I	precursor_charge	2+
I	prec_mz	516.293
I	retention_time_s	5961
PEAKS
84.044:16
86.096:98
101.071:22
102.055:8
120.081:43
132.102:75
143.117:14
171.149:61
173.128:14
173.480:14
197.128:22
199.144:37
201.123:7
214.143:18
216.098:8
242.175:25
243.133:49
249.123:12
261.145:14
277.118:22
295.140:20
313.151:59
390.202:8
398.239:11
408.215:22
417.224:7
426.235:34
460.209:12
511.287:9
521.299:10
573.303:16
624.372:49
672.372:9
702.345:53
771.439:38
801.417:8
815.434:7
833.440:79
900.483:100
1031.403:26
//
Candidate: VVPSQIFEL (confidence 99%)
Mods: none
Chemical formula: C49H78N10O14
Calculated monoisotopic mass: 1030.5699 Da
Matched intensity: 86%
Cleavages seen: 5 of 8
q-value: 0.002
Taxon: Homo sapiens
Measured neutral mass: 1030.571 Da
Order not fixed by the main ion series: P3-Q5
Ion assignments:
  84.044 Imm-E-H2O
  86.096 Imm-L/I
  101.071 Imm-Q
  102.055 Imm-E
  120.081 Imm-F
  132.102 y1
  171.149 a2
  197.128 int(VP)
  199.144 b2
  216.098 int(SQ)
  243.133 y2-H2O
  249.123 int(FE-CO)
  261.145 y2
  277.118 int(FE)
  295.140 int(PSQ-H2O)
  313.151 int(PSQ)
  390.202 y3-H2O
  408.215 y3
  426.235 int(PSQI)
  511.287 b5
  521.299 y4
  573.303 int(PSQIF)
  624.372 b6
  702.345 int(PSQIFE)
  771.439 b7
  815.434 y7-H2O
  833.440 y7
  900.483 b8

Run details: Source organism: Homo sapiens. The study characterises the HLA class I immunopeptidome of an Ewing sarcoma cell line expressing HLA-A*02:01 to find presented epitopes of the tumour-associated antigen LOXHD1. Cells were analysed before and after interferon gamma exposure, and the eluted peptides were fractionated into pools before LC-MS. The sample: run type: fraction series; strain: SK-N-MC expressing HLA-A*02:01; material: cells; health: Ewing sarcoma; treatment: untreated; extract: HLA class I peptides (bb7.2 immunoprecipitation); fraction: 5. A protease was not used on the sample before the peptides were measured. The instrument used was Orbitrap Fusion.